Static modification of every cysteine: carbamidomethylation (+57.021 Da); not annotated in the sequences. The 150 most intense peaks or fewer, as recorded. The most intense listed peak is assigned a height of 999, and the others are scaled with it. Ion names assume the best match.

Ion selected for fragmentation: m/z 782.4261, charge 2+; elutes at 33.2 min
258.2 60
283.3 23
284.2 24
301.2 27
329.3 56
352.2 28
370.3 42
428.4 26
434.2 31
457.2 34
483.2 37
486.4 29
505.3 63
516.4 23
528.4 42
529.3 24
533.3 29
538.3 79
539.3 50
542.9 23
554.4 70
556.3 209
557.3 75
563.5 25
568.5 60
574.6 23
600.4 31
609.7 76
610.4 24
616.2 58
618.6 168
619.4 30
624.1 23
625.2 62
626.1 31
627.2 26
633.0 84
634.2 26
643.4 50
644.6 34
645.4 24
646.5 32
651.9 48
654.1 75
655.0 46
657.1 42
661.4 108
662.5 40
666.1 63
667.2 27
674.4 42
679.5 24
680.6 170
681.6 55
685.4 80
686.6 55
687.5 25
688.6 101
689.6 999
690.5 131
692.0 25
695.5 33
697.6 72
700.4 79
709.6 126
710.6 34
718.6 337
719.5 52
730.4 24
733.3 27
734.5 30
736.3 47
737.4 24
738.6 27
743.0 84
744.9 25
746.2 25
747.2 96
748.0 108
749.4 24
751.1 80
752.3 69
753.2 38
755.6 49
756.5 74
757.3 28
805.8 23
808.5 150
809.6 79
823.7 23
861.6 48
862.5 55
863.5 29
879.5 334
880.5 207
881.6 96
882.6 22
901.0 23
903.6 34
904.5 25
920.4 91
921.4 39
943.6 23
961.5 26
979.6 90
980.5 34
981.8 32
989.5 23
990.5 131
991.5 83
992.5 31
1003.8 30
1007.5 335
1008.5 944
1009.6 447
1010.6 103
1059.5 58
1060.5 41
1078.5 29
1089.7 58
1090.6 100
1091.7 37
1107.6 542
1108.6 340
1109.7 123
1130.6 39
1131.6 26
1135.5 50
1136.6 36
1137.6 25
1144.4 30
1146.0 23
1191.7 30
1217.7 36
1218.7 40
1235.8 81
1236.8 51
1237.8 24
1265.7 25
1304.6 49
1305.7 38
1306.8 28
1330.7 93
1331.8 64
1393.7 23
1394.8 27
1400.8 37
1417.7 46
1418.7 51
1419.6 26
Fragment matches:
434.2  y4
505.3  y5 +A
661.4  y6 +R
808.5  y7 +F
879.5  y8 +A
1008.5  y9 +E
1107.6  y10 +V
1235.8  y11 +K
618.6  y11^2
689.6  y13^2 +AA
747.2  y14^2 +D
258.2  b3 +ADA
457.2  b5 +AK
556.3  b6 +V
685.4  b7 +E
756.5  b8 +A
1059.5  b10 +FR
1130.6  b11 +A
1330.7  b13 +SL
1417.7  b14 +S
709.6  b14^2
643.4  y6-H2O
990.5  y9-H2O
1090.6  y10-NH3
1218.7  y11-NH3
680.6  y13-H2O^2
538.3  b6-H2O
301.2  a4
528.4  a6
557.3  b6 M+1
662.5  y6 M+1
809.6  y7 M+1
880.5  y8 M+1
1009.6  y9 M+1
1060.5  b10 M+1
1091.7  y10-NH3 M+1
1108.6  y10 M+1
1131.6  b11 M+1
1236.8  y11 M+1
1331.8  b13 M+1
1418.7  b14 M+1
Proposed peptides: {"ADAAKVEAFRASLSK": "near certain, 99%"}
Molecular formula: C68H114N20O22; Theoretical neutral mass: 1562.8417 Da; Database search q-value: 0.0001; Order not fixed by the main ion series: S12-L13

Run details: Sample: Gallus gallus. Conditions of this sample: material: spermatozoa. Peptides were produced with trypsin as the protease. The experiment used LTQ Orbitrap Velos as its mass spectrometer. Fragment masses are of low resolution, good to about 0.5 m/z.